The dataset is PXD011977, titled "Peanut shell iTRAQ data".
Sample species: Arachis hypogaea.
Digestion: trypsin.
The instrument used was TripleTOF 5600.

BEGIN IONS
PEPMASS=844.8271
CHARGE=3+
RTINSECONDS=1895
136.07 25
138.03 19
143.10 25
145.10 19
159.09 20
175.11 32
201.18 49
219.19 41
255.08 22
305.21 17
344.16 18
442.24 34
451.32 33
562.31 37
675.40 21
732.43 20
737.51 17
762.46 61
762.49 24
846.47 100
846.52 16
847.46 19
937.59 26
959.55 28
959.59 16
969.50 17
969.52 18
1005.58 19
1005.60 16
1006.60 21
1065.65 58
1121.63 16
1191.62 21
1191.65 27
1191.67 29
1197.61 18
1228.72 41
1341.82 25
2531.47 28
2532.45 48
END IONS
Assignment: [+304.2054]-K[+304.2054]AEQYLADSGVPYTIIR
Estimated probability: 90%
Calculated mass: 2531.4209 Da
Share of listed intensity explained: 28%
Observed mass: 2531.459 Da
Stretches of unproven order: A2-E3, A7-D8, S9-V11, P12-R17
Assignments: 737.51 = b1, 762.46 = y6, 937.59 = b3, 1005.58 = y9, 1065.65 = b4, 1191.65 = y11, 1228.72 = b5, 1341.82 = b6, 2532.45 = parent